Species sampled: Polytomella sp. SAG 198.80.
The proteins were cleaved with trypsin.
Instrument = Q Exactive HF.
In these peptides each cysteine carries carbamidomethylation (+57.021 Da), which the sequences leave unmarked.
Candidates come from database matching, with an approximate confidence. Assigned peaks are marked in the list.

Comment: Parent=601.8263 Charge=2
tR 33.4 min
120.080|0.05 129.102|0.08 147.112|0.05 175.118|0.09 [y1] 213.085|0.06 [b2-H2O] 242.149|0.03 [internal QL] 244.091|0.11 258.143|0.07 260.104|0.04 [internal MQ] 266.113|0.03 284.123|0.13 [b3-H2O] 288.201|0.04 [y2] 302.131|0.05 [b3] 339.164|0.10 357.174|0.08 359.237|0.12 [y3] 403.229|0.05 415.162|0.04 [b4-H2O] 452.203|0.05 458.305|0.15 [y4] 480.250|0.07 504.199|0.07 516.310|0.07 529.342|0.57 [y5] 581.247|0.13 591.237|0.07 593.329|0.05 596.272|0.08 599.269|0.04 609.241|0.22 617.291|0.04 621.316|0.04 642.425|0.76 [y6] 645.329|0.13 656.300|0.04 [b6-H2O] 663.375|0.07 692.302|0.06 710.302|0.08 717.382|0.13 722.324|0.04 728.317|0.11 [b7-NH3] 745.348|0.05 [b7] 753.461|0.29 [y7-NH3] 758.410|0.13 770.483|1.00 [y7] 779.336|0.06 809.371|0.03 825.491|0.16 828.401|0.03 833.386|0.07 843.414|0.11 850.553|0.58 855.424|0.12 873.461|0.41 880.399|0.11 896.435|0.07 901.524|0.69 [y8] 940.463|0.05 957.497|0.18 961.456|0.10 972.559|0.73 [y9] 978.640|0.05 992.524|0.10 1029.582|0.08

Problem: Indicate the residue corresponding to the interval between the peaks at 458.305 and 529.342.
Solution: The spacing comes out at 71.037. That corresponds to alanine (A), residue mass 71.037.

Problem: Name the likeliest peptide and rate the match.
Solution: ETAMQLAVAIR
Confidence: 99%
Other candidates: n/a

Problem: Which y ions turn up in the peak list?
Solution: y1, y2, y3, y4, y5, y6, y7, y8 and y9.

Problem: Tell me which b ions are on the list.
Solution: b3 and b7.